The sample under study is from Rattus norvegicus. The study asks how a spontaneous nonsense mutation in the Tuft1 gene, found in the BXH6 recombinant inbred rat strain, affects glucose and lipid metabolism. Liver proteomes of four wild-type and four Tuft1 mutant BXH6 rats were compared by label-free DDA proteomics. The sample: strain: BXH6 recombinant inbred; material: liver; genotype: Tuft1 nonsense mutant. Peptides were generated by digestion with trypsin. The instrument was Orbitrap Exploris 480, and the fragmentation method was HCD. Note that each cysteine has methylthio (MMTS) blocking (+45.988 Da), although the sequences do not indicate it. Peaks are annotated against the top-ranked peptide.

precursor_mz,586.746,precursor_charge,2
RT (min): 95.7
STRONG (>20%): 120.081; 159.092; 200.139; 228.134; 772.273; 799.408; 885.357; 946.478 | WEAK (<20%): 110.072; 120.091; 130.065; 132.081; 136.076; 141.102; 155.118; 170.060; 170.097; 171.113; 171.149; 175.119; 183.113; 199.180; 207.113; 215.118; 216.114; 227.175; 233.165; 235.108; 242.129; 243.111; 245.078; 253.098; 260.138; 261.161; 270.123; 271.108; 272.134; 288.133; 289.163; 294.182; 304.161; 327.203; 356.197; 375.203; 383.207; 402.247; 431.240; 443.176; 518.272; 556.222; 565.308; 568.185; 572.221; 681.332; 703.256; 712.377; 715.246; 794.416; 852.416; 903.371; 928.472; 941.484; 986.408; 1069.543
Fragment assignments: 175.12 -> y1 +R | 304.16 -> y2 +E | 568.19 -> y4 +CD | 715.25 -> y5 +F | 772.27 -> y6 +G | 885.36 -> y7 +L | 986.41 -> y8 +T | 288.13 -> b2 +WT | 270.12 -> b2-H2O | 383.21 -> b3-H2O | 260.14 -> a2 | 120.08 -> immonium F | 159.09 -> immonium W
Match: WTLGFCDER
ID confidence: 0.99
Alternative assignments: none
Mods: only the fixed ones; Matched intensity: 30%; Backbone bonds with an ion: 7 of 8; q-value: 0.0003; Observed mass: 1171.477 Da